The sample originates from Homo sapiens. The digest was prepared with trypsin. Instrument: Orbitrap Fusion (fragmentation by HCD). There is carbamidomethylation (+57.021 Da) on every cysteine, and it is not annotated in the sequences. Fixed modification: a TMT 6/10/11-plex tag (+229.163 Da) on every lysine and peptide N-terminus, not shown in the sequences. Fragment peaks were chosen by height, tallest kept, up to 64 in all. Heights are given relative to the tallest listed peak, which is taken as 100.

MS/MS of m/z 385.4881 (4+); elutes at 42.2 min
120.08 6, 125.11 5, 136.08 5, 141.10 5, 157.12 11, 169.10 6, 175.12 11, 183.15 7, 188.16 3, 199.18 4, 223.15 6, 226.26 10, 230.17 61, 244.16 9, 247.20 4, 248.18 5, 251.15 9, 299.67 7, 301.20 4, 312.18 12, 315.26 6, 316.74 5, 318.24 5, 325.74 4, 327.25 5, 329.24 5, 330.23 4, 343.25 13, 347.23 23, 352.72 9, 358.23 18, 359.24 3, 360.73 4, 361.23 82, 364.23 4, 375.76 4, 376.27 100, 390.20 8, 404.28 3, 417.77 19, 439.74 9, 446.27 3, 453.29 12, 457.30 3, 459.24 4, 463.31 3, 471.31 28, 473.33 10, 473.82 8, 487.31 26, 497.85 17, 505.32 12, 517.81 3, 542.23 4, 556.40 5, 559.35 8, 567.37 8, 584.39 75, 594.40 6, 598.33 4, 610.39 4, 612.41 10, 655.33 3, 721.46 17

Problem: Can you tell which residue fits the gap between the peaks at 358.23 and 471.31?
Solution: The spacing comes out at 113.08. That corresponds to leucine or isoleucine (L/I), residue mass 113.08.

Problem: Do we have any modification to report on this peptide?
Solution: No, nothing to report.

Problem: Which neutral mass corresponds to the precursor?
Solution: 1537.923 Da, obtained as 4 × (m/z − 1.00728).

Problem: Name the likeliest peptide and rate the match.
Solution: QLLHLAEEK, high, 99%

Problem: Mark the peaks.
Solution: 376.27 y1, 505.32 y2, 358.23 b1, 471.31 b2, 584.39 b3, 721.46 b4, 361.23 b4^2, 417.77 b5^2, 453.29 b6^2, 517.81 b7^2, 487.31 y2-H2O, 244.16 y2-H2O^2, 567.37 b3-NH3, 352.72 b4-NH3^2, 330.23 a1, 556.40 a3, 223.15 internal LH-CO, 251.15 internal LH, 364.23 internal LLH, 230.17 tag ion

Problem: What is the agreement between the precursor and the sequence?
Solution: Theoretical m/z = 385.4881, thus error = -0.1 ppm.

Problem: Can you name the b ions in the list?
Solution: b1, b2, b3, b4, b5, b6 and b7.

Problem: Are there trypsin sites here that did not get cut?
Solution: None were missed.